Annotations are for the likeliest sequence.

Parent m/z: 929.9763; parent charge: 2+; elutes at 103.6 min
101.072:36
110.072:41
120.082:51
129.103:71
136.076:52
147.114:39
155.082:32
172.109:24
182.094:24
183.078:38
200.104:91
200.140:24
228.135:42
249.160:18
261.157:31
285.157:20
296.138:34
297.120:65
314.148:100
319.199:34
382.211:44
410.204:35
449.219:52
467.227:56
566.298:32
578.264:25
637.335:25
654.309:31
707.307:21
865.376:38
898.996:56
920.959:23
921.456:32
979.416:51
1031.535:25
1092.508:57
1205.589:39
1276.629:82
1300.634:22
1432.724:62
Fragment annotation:
a1: 101.072
y1-H2O: 129.103
y1: 147.114
a2: 172.109
b2-H2O: 182.094
b2-NH3: 183.078
b2: 200.104
int. NI-CO: 200.140
int. NI: 228.135
y2: 261.157
int. NIG: 285.157
b3-H2O: 296.138
b3-NH3: 297.120
b3: 314.148
b4-NH3: 410.204
y4: 449.219
b5-NH3: 467.227
b6-NH3: 566.298
y5: 578.264
b7-NH3: 637.335
y6: 707.307
y8: 865.376
precursor-NH3++: 921.456
y9: 979.416
y10: 1092.508
y11: 1205.589
y12: 1276.629
y14: 1432.724
Possible peptides:
1. QANIGVALLNGTEEGMNK: 99%
Elemental formula: C77H131N23O28S | Precursor error: +6.8 ppm | Backbone bonds with an ion: 13 of 17 | Protein match: Ion-transporting P-type ATPase (SPF1, Q59Q34) | Protein positions: 831-848

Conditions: This sample is of Candida albicans origin. Recorded for this sample: material: isolated mitochondria; extract: FASP trypsin digest. The protein sample was treated with trypsin for digestion. The mass spectrometer used was LTQ Orbitrap Elite, with HCD as the fragmentation method.